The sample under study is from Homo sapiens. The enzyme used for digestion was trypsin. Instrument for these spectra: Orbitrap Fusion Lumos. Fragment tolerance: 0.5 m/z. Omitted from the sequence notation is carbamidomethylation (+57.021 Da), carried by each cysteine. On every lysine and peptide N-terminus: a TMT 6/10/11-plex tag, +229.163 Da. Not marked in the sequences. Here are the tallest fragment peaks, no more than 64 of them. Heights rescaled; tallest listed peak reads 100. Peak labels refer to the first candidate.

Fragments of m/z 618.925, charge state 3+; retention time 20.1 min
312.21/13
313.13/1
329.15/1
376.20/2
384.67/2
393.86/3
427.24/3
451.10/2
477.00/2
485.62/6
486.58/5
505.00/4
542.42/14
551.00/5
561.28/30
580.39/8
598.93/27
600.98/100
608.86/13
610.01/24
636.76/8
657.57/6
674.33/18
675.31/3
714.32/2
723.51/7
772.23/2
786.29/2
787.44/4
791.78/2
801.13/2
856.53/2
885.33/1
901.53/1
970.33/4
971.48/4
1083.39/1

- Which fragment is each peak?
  [(312.21, "y2"), (384.67, "y6-H2O++"), (393.86, "y6++"), (427.24, "y3"), (485.62, "y8-H3PO4++"), (542.42, "y9-H3PO4++ or y4"), (551.00, "b8-H3PO4++"), (561.28, "b3"), (598.93, "y10-H3PO4++"), (674.33, "b4"), (675.31, "b4 M+1"), (723.51, "b11-H3PO4++"), (772.23, "b11++"), (786.29, "y6"), (787.44, "b5"), (791.78, "b12-H3PO4++"), (856.53, "b6-H3PO4"), (970.33, "y8-H3PO4"), (1083.39, "y9-H3PO4")]

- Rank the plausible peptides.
  1. ESDILS[Phospho]DEDDDHR (confidence 0.99)

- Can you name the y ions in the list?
  y2, y3 and y6.

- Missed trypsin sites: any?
  No missed cleavages.